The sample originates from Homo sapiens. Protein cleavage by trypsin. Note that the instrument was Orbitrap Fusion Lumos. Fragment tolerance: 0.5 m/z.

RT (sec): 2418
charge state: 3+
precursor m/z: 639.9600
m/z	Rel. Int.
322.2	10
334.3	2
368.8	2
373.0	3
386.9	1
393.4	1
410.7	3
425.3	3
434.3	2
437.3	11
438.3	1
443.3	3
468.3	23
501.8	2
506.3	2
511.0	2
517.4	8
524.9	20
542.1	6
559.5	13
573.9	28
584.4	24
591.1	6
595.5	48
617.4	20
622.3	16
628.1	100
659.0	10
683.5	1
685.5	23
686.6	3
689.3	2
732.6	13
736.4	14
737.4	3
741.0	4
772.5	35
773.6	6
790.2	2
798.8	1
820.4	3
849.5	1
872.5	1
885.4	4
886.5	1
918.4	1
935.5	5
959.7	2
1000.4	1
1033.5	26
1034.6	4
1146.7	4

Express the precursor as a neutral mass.
Neutral mass: 1916.858 Da; formula: (m/z − 1.00728) × 3.

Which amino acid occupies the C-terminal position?
It is arginine (R).

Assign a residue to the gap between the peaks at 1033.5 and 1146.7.
Subtraction gives 113.2, which matches the residue mass of leucine or isoleucine (L/I) (113.1).

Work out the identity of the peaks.
322.2: y2+ +FR
437.3: y3+ +D
584.4: y4+ +F
685.5: y5+ +T
772.5: y6+ +S
885.4: y7+ +L
443.3: y7++
506.3: b2+ +(+229.16)-YL
918.4: b6+
1033.5: b7+ +D
517.4: b7++
1146.7: b8+ +L
573.9: b8++
617.4: b9++ +S
689.3: b5-H3PO4+
820.4: b6-H3PO4+
935.5: b7-H3PO4+
468.3: b7-H3PO4++
524.9: b8-H3PO4++
659.0: b10-H2O++
732.6: b11-H2O++
438.3: y3+ M+1
686.6: y5+ M+1
773.6: y6+ M+1
886.5: y7+ M+1
1034.6: b7+ M+1

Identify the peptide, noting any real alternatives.
(+229.16)-YLGGS(+79.97)MDLSTFDFR
Probability: 0.99

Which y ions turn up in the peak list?
y2, y3, y4, y5, y6 and y7.

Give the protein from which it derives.
Methyl-CpG-binding domain protein 3 (MBD3, O95983), residues 52 to 65.

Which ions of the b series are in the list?
b2, b6, b7, b8 and b9.